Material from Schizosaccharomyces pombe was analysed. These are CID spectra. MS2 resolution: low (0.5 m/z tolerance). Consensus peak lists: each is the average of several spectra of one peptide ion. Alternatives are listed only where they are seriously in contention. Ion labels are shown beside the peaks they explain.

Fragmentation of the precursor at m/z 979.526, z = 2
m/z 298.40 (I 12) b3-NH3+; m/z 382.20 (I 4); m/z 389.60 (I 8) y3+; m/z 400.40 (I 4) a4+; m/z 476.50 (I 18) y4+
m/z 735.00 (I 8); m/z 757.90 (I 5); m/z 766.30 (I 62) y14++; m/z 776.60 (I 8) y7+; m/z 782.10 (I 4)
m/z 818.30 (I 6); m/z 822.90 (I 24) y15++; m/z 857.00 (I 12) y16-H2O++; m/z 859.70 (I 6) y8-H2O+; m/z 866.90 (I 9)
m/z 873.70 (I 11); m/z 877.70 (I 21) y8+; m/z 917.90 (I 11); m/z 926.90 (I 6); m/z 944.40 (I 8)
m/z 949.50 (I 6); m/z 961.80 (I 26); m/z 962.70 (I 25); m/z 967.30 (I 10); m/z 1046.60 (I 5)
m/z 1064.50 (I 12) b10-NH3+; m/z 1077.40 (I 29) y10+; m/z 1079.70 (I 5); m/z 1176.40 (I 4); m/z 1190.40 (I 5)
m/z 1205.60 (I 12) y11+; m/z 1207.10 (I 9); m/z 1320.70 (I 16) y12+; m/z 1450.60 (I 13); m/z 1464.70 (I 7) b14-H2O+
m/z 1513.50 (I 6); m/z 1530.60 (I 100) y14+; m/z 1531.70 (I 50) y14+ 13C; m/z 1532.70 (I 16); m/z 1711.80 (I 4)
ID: INSLPIDQSITNSVSLEK
Estimated confidence: 99%
Mods: none; Calculated mass: 1957.0368 Da; Share of listed intensity explained: 66%; Bonds covered: 9 of 17; Source protein: Protein air1 (air1, Q9P795); Residues: 27-44; Species: Schizosaccharomyces pombe; Order not fixed by the main ion series: I1-S3, P5-I6, S9-I10, N12-V14, L16-K18